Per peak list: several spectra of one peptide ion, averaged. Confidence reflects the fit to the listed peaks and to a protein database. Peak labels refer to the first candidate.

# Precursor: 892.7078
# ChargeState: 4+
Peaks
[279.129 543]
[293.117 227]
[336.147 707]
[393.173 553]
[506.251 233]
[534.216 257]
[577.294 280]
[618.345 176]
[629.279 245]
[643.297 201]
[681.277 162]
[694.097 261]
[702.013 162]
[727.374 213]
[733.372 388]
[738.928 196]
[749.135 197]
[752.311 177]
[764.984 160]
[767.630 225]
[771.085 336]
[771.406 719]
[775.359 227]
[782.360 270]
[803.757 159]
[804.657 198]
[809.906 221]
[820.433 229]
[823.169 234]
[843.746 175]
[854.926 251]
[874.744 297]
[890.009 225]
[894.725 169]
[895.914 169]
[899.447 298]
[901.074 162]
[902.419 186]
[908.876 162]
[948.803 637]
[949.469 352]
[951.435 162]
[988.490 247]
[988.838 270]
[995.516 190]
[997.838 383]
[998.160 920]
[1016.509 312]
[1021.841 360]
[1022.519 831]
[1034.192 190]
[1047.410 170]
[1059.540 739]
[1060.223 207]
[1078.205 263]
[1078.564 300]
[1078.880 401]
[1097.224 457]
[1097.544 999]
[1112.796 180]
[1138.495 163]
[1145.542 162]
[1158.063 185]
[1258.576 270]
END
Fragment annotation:
m/z 279.129: y2
m/z 336.147: y3
m/z 393.173: y4
m/z 506.251: y5
m/z 534.216: PSYDA internal
m/z 577.294: y6
m/z 681.277: PSYDAF internal
m/z 733.372: b22³⁺
m/z 771.085: b23³⁺
m/z 948.803: b28³⁺
m/z 997.838: b29³⁺
m/z 998.160: b29³⁺ isotope
m/z 1078.205: b32³⁺
m/z 1097.224: b33³⁺
m/z 1097.544: b33³⁺ isotope
Peptide matches:
#1 GVGKPLPAVLVLHGHYAGC[Carbamidomethyl]VGDLPSYDAFALGGPY 0.60

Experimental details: The origin of the sample is Zea mays. How were the ions fragmented? By CID.